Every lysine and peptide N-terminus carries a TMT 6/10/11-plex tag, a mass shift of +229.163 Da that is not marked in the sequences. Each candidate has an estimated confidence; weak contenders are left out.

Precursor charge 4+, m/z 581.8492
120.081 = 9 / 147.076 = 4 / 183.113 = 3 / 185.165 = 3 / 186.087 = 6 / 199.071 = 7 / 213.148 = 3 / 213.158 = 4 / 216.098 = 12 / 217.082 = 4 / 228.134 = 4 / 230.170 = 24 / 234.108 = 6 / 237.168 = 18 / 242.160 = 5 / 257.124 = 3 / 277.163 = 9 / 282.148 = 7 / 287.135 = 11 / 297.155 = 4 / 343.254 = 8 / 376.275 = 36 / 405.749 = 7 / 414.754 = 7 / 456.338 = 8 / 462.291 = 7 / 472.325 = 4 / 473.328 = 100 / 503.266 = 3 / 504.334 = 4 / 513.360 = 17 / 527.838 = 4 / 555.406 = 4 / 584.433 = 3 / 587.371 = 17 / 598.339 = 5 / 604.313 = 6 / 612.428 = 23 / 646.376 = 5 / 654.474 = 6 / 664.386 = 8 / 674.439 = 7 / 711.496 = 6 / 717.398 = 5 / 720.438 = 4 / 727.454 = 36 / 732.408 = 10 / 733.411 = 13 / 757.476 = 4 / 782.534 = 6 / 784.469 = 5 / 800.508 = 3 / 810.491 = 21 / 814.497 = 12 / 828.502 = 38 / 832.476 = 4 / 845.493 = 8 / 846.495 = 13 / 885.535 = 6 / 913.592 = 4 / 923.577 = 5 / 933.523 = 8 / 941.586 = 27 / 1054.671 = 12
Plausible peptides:
1. LLGVDTLLVTNAAGGLNPK (prob. 99%)
PTMs: only the fixed ones
Calculated mass: 2323.3881 Da
Matched intensity: 70%
Observed mass: 2323.368 Da
Residues whose order the peaks leave open: V9-A12, G15-L16
Fragment ions: 185.165 -> int(LV-CO); 186.087 -> int(NA); 199.071 -> int(DT-H2O); 213.158 -> int(LV); 216.098 -> int(TN); 217.082 -> int(DT); 228.134 -> int(LN); 230.170 -> intact tag; 237.168 -> y2++; 257.124 -> int(NAA); 287.135 -> int(TNA); 343.254 -> b1; 376.275 -> y1; 456.338 -> b2; 473.328 -> y2; 513.360 -> b3; 584.433 -> a4; 587.371 -> y3; 612.428 -> b4; 727.454 -> b5; 757.476 -> y5; 800.508 -> a6; 810.491 -> b6-H2O; 814.497 -> y6; 828.502 -> b6; 885.535 -> y7; 913.592 -> a7; 923.577 -> b7-H2O; 941.586 -> b7; 1054.671 -> b8

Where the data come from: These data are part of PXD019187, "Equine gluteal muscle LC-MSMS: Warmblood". Material from Equus caballus was analysed. The sample: strain: Warmblood; material: gluteus medius muscle; mixed groups: myofibrillar myopathy and control horses in one TMT10 set; extract: RIPA buffer protein extract, tryptic peptides. The protein sample was treated with trypsin for digestion. The instrument used was Q Exactive HF.